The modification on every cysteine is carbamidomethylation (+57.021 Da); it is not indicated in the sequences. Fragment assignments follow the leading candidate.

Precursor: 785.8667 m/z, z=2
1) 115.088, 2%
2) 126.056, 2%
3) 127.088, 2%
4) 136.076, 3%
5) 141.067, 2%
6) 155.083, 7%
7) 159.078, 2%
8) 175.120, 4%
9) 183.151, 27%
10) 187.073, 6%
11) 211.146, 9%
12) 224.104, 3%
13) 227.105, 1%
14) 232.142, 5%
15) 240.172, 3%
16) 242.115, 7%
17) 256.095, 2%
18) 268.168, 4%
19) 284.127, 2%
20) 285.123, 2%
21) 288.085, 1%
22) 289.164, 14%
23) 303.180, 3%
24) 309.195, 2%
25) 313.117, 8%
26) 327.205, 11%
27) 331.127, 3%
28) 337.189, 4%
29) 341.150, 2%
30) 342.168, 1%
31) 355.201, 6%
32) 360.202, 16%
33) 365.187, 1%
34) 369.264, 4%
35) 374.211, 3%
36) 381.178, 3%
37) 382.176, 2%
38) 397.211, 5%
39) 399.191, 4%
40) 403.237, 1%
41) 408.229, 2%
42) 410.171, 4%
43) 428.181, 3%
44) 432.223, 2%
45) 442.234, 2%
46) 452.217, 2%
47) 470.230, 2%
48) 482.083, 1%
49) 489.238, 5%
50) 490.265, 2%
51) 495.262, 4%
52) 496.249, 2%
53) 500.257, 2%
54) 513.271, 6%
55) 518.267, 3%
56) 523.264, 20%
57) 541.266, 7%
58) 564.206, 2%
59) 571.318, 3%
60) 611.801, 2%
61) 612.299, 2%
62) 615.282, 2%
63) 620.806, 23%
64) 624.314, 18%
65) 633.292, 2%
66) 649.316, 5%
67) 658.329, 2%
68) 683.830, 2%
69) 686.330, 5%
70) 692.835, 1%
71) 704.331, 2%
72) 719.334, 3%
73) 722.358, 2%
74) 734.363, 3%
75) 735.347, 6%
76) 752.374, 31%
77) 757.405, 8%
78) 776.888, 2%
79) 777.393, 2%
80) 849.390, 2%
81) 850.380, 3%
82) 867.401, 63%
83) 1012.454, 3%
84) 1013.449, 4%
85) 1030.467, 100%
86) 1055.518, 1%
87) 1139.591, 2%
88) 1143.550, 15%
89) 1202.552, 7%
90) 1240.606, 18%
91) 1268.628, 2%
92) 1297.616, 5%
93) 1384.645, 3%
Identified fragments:
175.120	y1
232.142	y2
289.164	y3
360.202	y4
523.264	y5
624.314	y6
752.374	y7
867.401	y8
1030.467	y9
1143.550	y10
1240.606	y11
620.806	y11++
1297.616	y12
649.316	y12++
692.835	y13++
187.073	b2
331.127	b4
428.181	b5
541.266	b6
704.331	b7
734.363	y7-H2O
735.347	y7-NH3
849.390	y8-H2O
850.380	y8-NH3
1012.454	y9-H2O
1013.449	y9-NH3
611.801	y11-H2O++
683.830	y13-H2O++
256.095	b3-H2O
313.117	b4-H2O
410.171	b5-H2O
159.078	a2
513.271	a6
127.088	int(GP-CO)
155.083	int(GP)
183.151	int(PI-CO)
211.146	int(PI)
224.104	int(SGP-H2O)
242.115	int(SGP)
268.168	int(GPI)
355.201	int(SGPI)
374.211	int(PIY)
489.238	int(PIYD)
136.076	Imm-Y
612.299	y11-H2O++ 13C
Proposed sequence: ADSGPIYDQTYAGGR (prob. 99%)
Mods: none
Error: +8.2 ppm
From protein: Thrombospondin-2 (THBS2, P35442)
Protein positions: 1135-1149
Taxon: Homo sapiens
Observed mass: 1569.719 Da

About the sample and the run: The sample originates from Homo sapiens. Fragmentation was done with HCD.